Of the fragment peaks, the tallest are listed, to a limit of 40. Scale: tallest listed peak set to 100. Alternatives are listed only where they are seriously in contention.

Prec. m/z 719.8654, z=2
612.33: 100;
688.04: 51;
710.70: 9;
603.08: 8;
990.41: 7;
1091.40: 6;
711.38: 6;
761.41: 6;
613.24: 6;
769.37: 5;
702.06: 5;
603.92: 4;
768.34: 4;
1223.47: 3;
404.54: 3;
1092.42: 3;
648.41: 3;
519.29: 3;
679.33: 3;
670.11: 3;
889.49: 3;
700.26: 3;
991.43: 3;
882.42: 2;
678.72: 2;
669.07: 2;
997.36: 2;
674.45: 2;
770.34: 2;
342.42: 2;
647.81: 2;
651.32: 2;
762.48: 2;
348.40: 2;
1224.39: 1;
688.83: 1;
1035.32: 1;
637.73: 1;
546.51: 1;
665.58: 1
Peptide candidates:
1) M[Oxidation]SLTTQLEDTKR 0.99
Modified residues: oxidation on M1; Formula: C58H103N17O23S; Calculated monoisotopic mass: 1437.7133 Da; Mass error: +2.0 ppm; Measured neutral mass: 1437.716 Da; Stretches of unproven order: M1-S2, D9-R12
What each peak is: 710.70 = p-H2O(2+) | 603.08 = y10(2+) | 990.41 = y8 | 1091.40 = y9 | 761.41 = y6 | 1092.42 = y9 isotope | 648.41 = y5 | 519.29 = y4 | 889.49 = y7 | 991.43 = y8 isotope | 762.48 = y6 isotope

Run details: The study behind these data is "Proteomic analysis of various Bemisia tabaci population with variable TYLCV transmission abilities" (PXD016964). Sample: Bemisia tabaci. Sample conditions: material: whole adult insects; medium: cotton seedlings. The proteins underwent trypsin digestion. Data were collected on LTQ Orbitrap Velos. Low-resolution MS/MS; allow 0.5 m/z on fragment masses.